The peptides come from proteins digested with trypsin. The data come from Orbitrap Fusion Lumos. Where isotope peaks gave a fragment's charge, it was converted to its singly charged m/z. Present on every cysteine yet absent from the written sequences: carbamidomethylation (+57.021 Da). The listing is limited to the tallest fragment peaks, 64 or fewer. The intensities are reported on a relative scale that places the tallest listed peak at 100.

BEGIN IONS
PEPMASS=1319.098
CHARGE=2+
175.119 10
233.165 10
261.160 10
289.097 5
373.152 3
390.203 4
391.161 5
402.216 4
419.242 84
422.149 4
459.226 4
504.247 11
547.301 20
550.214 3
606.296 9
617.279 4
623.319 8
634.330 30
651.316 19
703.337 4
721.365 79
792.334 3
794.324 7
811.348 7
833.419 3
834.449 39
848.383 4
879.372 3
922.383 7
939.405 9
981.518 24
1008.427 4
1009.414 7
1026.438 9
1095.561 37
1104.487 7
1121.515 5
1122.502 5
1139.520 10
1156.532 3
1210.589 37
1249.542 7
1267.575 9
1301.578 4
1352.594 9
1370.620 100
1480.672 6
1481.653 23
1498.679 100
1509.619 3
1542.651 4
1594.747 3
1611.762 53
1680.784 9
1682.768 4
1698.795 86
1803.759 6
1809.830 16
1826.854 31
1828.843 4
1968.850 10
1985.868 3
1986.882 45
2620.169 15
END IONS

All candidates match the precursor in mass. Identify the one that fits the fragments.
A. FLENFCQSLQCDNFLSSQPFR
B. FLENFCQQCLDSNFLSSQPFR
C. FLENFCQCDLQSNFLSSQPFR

FLENFCQSLQCDNFLSSQPFR, choice A. b and y ions that find a matching peak: 26 for A, 19 for B and 19 for C.

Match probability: 0.99
Ion assignments: 1498.679 = y(12) | 1370.620 = y(11) | 1698.795 = y(14) | 419.242 = y(3) | 721.365 = y(6) | 1611.762 = y(13) | 1986.882 = y(16) | 834.449 = y(7) | 1210.589 = y(10) | 1095.561 = y(9) | 1826.854 = y(15) | 634.330 = y(5) | 981.518 = y(8) | 1481.653 = y(12)-NH3 | 547.301 = y(4) | 651.316 = b(5) | 1809.830 = y(15)-NH3 | 504.247 = b(4) | 1139.520 = b(9) | 175.119 = y(1) | 233.165 = a(2) | 261.160 = b(2) | 1026.438 = b(8) | 1267.575 = b(10) | 939.405 = b(7) | 1680.784 = y(14)-H2O | 623.319 = a(5) | 794.324 = b(6)-NH3 | 922.383 = b(7)-NH3 | 1009.414 = b(8)-NH3 | 811.348 = b(6) | 1803.759 = b(14) | 1480.672 = y(12)-H2O | 1122.502 = b(9)-NH3 | 289.097 = internal-CQ | 391.161 = internal-ENF | 1121.515 = b(9)-H2O | 402.216 = y(3)-NH3 | 1008.427 = b(8)-H2O | 390.203 = b(3) | 1542.651 = b(12) | 422.149 = internal-NFC | 1985.868 = b(16)-H2O | 1594.747 = y(13)-NH3 | 373.152 = internal-ENF-H2O